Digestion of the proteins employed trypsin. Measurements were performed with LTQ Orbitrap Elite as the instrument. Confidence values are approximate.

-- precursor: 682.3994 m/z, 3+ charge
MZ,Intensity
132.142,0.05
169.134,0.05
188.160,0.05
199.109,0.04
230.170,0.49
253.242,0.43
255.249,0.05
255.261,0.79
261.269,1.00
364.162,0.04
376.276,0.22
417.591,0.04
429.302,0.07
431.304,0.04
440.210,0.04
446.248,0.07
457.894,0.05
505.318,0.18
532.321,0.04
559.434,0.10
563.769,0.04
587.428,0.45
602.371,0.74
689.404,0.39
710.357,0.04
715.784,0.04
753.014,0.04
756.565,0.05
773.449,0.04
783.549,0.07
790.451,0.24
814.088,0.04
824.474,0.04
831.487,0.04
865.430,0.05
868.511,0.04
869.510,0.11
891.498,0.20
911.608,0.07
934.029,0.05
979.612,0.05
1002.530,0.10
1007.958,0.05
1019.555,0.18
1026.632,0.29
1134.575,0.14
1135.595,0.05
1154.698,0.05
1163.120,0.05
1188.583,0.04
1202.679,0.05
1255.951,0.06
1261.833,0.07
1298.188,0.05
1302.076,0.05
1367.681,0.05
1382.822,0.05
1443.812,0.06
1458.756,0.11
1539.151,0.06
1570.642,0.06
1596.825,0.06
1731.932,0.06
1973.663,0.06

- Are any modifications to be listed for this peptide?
  Yes. To be listed: a TMT 6/10/11-plex tag on the N-terminus, a TMT 6/10/11-plex tag on K1 and a TMT 6/10/11-plex tag on K12.

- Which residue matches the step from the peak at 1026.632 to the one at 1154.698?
  The observed gap, 128.066, agrees with the residue mass of glutamine (Q), 128.059.

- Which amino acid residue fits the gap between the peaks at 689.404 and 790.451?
  The step is 101.047; threonine (T) has residue mass 101.048 and matches it.

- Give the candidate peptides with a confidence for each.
  [TMT6plex]-K[TMT6plex]PVQDQTTSPEK[TMT6plex]
Est. probability: 0.99

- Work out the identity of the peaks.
  376.276	y1
505.318	y2
602.371	y3
689.404	y4
790.451	y5
891.498	y6
446.248	y6++
1019.555	y7
1134.575	y8
1458.756	y11
587.428	b1
783.549	b3
911.608	b4
1026.632	b5
1154.698	b6
1443.812	b9
1002.530	y7-NH3
559.434	a1
230.170	whole tag

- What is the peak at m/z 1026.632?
  It is b5 at m/z 1026.632: the first 5 residues (KPVQD), charge 1+.

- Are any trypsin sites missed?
  None were missed.

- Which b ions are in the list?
  b1, b3, b4, b5, b6 and b9.

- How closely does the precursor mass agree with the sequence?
  Error in ppm: -0.5 (calculated m/z 682.3997).